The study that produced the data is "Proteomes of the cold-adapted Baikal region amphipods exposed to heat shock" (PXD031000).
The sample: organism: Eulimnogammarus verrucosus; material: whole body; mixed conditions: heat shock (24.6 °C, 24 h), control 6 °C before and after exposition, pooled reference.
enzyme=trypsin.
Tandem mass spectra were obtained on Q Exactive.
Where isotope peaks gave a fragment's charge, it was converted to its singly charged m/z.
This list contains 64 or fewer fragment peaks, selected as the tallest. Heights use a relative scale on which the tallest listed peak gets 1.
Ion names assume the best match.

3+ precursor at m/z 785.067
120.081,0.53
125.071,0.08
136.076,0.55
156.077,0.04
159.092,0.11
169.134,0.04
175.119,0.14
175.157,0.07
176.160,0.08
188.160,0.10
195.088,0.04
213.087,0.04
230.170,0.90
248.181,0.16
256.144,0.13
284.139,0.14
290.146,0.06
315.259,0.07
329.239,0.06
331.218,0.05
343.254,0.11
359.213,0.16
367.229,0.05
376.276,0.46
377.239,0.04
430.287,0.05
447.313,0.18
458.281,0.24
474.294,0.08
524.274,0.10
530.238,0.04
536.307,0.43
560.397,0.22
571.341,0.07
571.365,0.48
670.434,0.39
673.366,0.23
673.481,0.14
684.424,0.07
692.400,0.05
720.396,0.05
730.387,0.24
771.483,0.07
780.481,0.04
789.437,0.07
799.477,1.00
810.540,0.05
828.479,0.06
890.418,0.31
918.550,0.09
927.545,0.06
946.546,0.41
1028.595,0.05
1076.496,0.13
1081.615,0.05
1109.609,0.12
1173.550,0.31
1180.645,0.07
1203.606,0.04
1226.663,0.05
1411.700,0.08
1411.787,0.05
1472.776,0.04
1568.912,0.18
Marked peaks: y1 at 376.276 | y2 at 536.307 | y3 at 673.366 | y4 at 730.387 | y5 at 890.418 | y6 at 1076.496 | y7 at 1173.550 | b1 at 359.213 | b2 at 458.281 | b3 at 571.365 | b4 at 670.434 | b5 at 799.477 | b6 at 946.546 | b7 at 1109.609 | b8 at 1180.645 | y6-NH3^2 at 530.238 | a1 at 331.218 | a2 at 430.287 | a5 at 771.483 | a6 at 918.550 | a7 at 1081.615 | internal GH at 195.088 | internal PW-CO at 256.144 | internal PW at 284.139 | Imm-F at 120.081 | Imm-Y at 136.076 | Imm-W at 159.092 | cleaved tag at 230.170
Candidates:
1) [TMT6plex]-EVLVEFYAPWC[Carbamidomethyl]GHC[Carbamidomethyl]K[TMT6plex] [almost certain]
Explained intensity: 73%
Precursor neutral mass: 2352.179 Da